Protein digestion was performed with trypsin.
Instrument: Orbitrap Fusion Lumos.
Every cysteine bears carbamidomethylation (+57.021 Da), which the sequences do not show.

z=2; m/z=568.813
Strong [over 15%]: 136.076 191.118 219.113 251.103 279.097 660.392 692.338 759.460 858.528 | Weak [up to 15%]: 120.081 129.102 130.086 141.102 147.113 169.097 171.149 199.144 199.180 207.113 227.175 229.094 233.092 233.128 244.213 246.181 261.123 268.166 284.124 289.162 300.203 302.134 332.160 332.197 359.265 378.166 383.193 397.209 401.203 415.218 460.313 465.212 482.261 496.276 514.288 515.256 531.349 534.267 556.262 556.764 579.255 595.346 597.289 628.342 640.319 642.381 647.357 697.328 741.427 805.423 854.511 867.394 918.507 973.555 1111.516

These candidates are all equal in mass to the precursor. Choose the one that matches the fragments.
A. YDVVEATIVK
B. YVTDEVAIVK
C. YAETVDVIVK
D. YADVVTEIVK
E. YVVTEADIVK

YDVVEATIVK, listed as A.

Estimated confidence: confident, 99%
Fragment assignments:
- y1-H2O, 129.102
- y1-NH3, 130.086
- imm(Y), 136.076
- y1, 147.113
- int. VV-CO, 171.149
- int. VV, 199.144
- y2, 246.181
- a2, 251.103
- b2, 279.097
- int. EAT-H2O, 284.124
- int. EAT, 302.134
- y3, 359.265
- b3, 378.166
- int. VEAT, 401.203
- int. EATI, 415.218
- y4, 460.313
- y5, 531.349
- y6-H2O, 642.381
- y6, 660.392
- y7, 759.460
- y8, 858.528
- y9, 973.555